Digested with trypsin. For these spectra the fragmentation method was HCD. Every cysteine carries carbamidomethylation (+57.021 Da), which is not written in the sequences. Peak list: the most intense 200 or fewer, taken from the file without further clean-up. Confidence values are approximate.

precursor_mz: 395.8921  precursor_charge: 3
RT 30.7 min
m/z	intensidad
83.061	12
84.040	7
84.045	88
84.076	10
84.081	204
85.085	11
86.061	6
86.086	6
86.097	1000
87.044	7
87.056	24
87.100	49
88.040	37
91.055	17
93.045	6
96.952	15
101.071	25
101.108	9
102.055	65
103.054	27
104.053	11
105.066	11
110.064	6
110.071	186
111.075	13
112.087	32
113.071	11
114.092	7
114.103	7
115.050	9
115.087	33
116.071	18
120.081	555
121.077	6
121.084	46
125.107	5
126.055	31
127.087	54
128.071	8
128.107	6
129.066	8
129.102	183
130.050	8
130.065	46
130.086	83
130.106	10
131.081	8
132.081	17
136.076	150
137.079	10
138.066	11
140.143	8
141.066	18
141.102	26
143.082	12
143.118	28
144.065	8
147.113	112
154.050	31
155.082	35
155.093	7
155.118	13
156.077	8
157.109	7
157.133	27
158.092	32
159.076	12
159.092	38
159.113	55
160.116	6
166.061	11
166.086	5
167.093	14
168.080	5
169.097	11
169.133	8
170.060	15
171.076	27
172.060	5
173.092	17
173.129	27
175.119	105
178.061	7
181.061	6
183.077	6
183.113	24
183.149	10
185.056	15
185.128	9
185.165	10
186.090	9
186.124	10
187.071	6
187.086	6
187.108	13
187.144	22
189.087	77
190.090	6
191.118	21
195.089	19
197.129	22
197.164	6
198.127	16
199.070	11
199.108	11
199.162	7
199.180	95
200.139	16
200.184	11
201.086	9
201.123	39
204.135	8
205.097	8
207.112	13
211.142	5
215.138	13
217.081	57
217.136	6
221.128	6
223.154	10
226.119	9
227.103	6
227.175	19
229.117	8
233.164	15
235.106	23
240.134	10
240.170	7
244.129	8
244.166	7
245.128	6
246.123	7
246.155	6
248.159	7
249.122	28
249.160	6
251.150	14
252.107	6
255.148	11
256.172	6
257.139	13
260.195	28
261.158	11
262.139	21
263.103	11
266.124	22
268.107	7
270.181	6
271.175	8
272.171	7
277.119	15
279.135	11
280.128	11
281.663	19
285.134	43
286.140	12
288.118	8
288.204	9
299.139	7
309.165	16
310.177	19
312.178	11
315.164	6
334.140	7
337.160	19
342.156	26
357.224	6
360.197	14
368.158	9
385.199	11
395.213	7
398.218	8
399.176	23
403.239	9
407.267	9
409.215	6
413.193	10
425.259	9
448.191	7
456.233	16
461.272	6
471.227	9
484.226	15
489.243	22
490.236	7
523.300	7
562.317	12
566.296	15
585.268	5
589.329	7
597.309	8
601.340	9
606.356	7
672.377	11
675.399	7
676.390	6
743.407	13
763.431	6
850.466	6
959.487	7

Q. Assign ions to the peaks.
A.
147.113: y1
260.195: y2
407.267: y3
204.135: y3^2+
601.340: y5
672.377: y6
743.407: y7
959.487: y9
227.175: b2
129.102: y1-H2O
130.086: y1-NH3
199.180: a2
101.071: int. AG-CO
115.087: int. AA-CO
129.066: int. AG
143.082: int. AA
173.092: int. EA-CO
173.129: int. LS-CO
183.077: int. EA-H2O
183.113: int. LS-H2O
189.087: int. SE-CO
199.070: int. SE-H2O
201.086: int. EA
201.123: int. LS
217.081: int. SE
233.164: int. FL-CO
257.139: int. HF-CO
261.158: int. FL
266.124: int. AGH
285.134: int. HF
288.118: int. SEA
337.160: int. AAGH
342.156: int. GHF
398.218: int. HFL
413.193: int. AGHF
84.045: imm(E-H2O)
84.081: imm(K-NH3)
86.097: imm(L/I)
101.108: imm(K)
102.055: imm(E)
110.071: imm(H)
120.081: imm(F)
85.085: imm(K-NH3) isotope
87.100: imm(L/I) isotope
111.075: imm(H) isotope
121.084: imm(F) isotope
190.090: int. SE-CO isotope
200.184: a2 isotope
286.140: int. HF isotope

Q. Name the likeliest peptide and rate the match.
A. ILSEAAGHFLK - very likely, 85%